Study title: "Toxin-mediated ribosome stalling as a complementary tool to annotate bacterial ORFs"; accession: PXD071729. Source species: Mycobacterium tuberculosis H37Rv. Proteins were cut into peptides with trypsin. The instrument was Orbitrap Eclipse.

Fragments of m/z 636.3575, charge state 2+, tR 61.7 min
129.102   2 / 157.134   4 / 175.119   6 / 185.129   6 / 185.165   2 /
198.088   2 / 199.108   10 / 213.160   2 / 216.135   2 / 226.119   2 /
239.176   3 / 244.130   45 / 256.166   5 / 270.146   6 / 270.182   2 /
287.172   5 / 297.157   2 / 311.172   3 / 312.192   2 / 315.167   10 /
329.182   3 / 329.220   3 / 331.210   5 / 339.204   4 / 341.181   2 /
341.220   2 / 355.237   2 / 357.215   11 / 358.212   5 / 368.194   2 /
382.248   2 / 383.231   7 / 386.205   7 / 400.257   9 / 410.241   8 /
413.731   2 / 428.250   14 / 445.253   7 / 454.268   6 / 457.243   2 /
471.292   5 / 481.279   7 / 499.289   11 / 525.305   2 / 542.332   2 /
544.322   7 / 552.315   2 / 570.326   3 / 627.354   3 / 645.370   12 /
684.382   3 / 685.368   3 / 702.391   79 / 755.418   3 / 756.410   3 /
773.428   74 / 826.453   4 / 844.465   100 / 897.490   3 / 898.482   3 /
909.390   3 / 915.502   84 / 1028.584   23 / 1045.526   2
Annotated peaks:
175.119  y1+
331.210  y3+
445.253  y4+
544.322  y5+
645.370  y6+
702.391  y7+
773.428  y8+
844.465  y9+
915.502  y10+
1028.584  y11+
244.130  b3+
357.215  b4+
428.250  b5+
499.289  b6+
570.326  b7+
627.354  b8+
684.382  y7-H2O+
685.368  y7-NH3+
755.418  y8-H2O+
826.453  y9-H2O+
413.731  y9-H2O++
897.490  y10-H2O+
898.482  y10-NH3+
226.119  b3-H2O+
339.204  b4-H2O+
410.241  b5-H2O+
481.279  b6-H2O+
552.315  b7-H2O+
216.135  a3+
329.220  a4+
400.257  a5+
471.292  a6+
542.332  a7+
157.134  int. LA-CO
185.129  int. LA
185.165  int. VL-CO
213.160  int. VL
256.166  int. LAA
270.182  int. GVL
297.157  int. TVN-H2O
315.167  int. TVN
329.182  int. AGTV
341.220  int. GVLA
355.237  int. VLAA
Proposed sequence: SGVLAAAGTVNGVR - 99%
Formula: C53H94N18O18
Theoretical neutral mass: 1270.6993 Da
Precursor mass error: +0.9 ppm
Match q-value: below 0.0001